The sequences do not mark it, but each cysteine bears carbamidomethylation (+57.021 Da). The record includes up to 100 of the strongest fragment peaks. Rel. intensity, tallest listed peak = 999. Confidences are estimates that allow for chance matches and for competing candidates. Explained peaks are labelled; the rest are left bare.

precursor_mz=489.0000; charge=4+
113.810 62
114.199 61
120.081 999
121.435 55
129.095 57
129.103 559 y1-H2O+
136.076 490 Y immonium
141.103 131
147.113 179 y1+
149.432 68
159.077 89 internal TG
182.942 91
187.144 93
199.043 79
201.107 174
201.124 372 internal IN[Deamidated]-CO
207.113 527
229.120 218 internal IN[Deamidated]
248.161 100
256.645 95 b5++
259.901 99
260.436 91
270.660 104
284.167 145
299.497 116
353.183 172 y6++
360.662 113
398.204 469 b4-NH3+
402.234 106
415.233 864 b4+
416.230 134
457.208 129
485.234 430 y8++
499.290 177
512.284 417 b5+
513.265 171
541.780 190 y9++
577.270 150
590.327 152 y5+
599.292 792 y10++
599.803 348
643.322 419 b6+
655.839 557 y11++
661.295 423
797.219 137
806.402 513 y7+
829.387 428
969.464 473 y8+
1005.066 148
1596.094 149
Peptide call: KTGQPMIN[Deamidated]LYTDRETGK
Match probability: 99%
Calculated monoisotopic mass: 1951.9673 Da | Matched intensity: 57% | Bonds covered: 10 of 16 | Protein's organism: Homo sapiens | Measured neutral mass: 1951.971 Da

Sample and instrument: Species: Homo sapiens. The protease here was trypsin. The method of fragmentation was HCD.